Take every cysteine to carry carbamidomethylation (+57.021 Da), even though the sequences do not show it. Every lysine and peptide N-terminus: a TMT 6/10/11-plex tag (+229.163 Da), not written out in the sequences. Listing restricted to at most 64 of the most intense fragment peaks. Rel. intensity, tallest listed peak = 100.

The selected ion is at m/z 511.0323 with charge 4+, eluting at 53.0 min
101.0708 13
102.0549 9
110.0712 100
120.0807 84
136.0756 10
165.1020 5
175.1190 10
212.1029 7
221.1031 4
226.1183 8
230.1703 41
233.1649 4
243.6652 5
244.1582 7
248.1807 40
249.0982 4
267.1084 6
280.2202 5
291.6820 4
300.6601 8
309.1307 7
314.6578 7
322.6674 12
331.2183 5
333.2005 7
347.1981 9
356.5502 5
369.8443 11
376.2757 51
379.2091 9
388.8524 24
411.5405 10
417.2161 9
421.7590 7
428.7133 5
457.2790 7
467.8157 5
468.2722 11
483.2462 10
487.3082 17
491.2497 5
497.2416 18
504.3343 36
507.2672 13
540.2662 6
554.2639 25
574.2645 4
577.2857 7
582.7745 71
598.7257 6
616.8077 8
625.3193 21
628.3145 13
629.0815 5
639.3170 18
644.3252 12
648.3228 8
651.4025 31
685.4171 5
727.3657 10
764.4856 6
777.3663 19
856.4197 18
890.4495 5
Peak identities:
376.28: y1+
504.33: y2+
651.40: y3+
764.49: y4+
331.22: b1+
491.25: b2+
314.66: b3++
856.42: b5+
428.71: b5++
497.24: b6++
554.26: b7++
369.84: b7+++
582.77: b8++
388.85: b8+++
639.32: b9++
487.31: y2-NH3+
244.16: y2-NH3++
574.26: b8-NH3++
249.10: internal-EH-H2O
267.11: internal-EH
309.13: internal-HNG
101.07: Imm-Q
102.05: Imm-E
110.07: Imm-H
120.08: Imm-F
230.17: tag ion
Candidates, best first:
#1 TCHVEHNGIIFQK - 0.99
Mods: only the fixed ones
Monoisotopic mass: 2040.0981 Da
Precursor error: +1.0 ppm
Matched intensity: 64%
Backbone bonds with an ion: 11 of 12
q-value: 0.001
Cleavage: one end was not made by the enzyme
Order not fixed by the main ion series: V4-E5

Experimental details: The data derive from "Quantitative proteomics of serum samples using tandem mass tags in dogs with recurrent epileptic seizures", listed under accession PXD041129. The sample was prepared from Canis lupus. Enzyme used for proteolysis: trypsin. Data were collected on Q Exactive.